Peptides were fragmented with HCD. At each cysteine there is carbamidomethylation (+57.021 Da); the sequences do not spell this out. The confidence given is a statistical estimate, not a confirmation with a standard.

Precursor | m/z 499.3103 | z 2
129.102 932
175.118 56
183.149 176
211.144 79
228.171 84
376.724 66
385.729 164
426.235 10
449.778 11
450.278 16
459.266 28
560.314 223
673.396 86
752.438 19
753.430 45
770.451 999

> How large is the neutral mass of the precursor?
Result 996.606 Da; calc: (m/z − 1.00728) × 2.

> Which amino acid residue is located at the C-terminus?
R (arginine).

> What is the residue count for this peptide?
Its length is 9 residues.

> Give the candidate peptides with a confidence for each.
VKPLTNVAR
Match probability: 99%
Other possibilities: none in contention

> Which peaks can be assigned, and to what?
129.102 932 ?
175.118 56 y1
183.149 176 ?
211.144 79 b2-NH3
228.171 84 b2
376.724 66 y7-H2O²⁺
385.729 164 y7²⁺
426.235 10 internal PLTN
449.778 11 y8²⁺
450.278 16 ?
459.266 28 y4
560.314 223 y5
673.396 86 y6
752.438 19 y7-H2O
753.430 45 y7-NH3
770.451 999 y7

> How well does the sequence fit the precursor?
m/z (calc) = 499.3113; error = -2.0 ppm.

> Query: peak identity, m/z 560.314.
m/z 560.314 corresponds to y5, i.e. the last 5 residues (TNVAR), charge 1+.

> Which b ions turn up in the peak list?
b2.